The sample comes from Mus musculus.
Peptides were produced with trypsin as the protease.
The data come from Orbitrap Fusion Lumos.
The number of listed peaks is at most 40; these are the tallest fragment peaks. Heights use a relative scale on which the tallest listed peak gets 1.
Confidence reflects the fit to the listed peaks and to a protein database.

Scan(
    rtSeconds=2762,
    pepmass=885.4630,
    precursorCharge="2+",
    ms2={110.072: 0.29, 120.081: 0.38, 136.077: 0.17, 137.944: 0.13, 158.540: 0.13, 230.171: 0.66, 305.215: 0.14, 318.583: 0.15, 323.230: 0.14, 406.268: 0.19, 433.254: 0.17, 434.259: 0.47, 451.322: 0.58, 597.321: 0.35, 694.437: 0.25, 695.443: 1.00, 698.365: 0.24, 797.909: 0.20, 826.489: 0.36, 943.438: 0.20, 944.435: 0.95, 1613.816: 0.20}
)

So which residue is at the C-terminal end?
The residue is lysine (K).

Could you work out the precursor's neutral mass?
Taking the proton mass 1.00728 off the m/z and then multiplying by 2 gives 1768.911 Da.

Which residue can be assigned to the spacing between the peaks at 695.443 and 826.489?
The interval measures 131.046 and matches methionine (M), residue mass 131.040.

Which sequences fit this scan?
(+304.21)-EYTMDMPFK(+304.21) - 0.99

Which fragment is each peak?
451.322 y_1 | 695.443 y_3 | 826.489 y_4 | 434.259 b_1 | 597.321 b_2 | 698.365 b_3 | 944.435 b_5 | 406.268 a_1 | 120.081 imm F | 136.077 imm Y | 305.215 cleaved tag

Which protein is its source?
Leukocyte elastase inhibitor (Serpinb9, O08797), residues 178 to 186.

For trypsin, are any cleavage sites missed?
None present.